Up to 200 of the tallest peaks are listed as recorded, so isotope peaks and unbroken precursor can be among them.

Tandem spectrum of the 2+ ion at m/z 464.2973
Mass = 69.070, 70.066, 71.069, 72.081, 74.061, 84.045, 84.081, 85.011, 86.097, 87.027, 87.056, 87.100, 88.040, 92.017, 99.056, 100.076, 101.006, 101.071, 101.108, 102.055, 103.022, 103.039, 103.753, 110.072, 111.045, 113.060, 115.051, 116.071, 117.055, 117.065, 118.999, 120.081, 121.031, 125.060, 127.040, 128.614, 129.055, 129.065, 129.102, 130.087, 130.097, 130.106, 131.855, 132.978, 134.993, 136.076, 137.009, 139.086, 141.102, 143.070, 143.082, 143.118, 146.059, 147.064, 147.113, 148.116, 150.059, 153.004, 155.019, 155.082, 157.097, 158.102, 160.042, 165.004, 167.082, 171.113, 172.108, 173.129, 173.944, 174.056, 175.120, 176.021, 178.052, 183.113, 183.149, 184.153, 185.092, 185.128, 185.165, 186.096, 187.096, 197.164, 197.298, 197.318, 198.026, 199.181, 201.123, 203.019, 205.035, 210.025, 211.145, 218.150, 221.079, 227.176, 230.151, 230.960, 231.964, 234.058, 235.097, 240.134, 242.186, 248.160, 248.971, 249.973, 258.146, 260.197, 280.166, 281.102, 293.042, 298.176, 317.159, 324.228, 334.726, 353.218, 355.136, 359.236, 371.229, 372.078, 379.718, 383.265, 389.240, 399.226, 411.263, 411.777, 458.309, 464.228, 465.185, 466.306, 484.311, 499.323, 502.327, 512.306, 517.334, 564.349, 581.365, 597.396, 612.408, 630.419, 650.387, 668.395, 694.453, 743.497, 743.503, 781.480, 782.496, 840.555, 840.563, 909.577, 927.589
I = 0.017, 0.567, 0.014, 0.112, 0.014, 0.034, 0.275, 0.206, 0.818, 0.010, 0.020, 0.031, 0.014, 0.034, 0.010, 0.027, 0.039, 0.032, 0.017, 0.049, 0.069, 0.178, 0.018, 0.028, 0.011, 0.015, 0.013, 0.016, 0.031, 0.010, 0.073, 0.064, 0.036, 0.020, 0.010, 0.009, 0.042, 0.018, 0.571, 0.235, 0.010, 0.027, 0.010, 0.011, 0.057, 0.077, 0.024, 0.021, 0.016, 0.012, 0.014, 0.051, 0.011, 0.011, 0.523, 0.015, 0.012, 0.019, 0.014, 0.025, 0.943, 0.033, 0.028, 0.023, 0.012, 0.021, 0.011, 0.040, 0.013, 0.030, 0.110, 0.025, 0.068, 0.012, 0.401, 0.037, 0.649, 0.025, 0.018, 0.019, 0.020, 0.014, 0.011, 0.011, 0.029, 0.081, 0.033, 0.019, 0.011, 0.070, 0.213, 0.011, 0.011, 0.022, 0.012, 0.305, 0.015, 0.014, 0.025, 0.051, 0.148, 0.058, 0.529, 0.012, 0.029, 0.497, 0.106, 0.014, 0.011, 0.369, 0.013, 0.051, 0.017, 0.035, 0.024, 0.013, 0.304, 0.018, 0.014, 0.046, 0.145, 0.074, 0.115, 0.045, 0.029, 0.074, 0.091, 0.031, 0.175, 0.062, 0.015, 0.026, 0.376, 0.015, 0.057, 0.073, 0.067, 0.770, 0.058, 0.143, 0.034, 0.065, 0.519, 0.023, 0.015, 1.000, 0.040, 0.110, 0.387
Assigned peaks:
  70.066 P immonium
  71.069 P immonium iso1
  84.045 E-H2O immonium
  84.081 K-NH3 immonium
  86.097 L/I immonium
  87.100 L/I immonium iso1
  101.108 K immonium
  102.055 E immonium
  129.102 y1-H2O
  130.087 y1-NH3
  130.106 y1-H2O iso1
  147.113 y1
  148.116 y1 iso1
  157.097 a2
  158.102 a2 iso1
  167.082 b2-H2O
  183.149 internal-PI-CO
  184.153 internal-PI-CO iso1
  185.092 b2
  186.096 b2 iso1
  199.181 internal-II-CO
  211.145 internal-PI
  227.176 internal-II
  230.151 internal-KE-CO
  240.134 internal-KE-H2O
  242.186 y2-H2O
  258.146 internal-KE
  260.197 y2
  280.166 b3-H2O
  298.176 b3
  324.228 internal-PII
  371.229 y3-H2O
  383.265 a4
  389.240 y3
  411.263 b4
  411.777 y7-H2O 2+
  484.311 internal-IIKE
  499.323 y4-H2O
  517.334 y4
  581.365 internal-PIIKE
  612.408 y5-H2O
  630.419 y5
  650.387 b6-H2O
  668.395 b6
  694.453 internal-PIIKEL
  743.503 y6
  781.480 b7
  840.555 y7
  927.589 p
Match: SPIIKELK [near certain, 99%]
Modified residues: none
Error: -0.0 ppm
Explained intensity: 73%

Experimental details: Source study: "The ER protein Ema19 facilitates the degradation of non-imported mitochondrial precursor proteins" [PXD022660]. The study's record names Chlamydomonas reinhardtii and Saccharomyces cerevisiae. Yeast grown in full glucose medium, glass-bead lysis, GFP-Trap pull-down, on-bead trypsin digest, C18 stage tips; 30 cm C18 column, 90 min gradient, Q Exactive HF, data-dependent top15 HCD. The sample: material: cell lysate; medium: full medium with 2% glucose; extract: GFP-Trap co-immunoprecipitation, on-bead tryptic digest. The peptides result from digestion with trypsin. The mass spectrometer used for acquisition was Q Exactive HF. Fragments with a clear isotope pattern were recalculated as singly charged ions.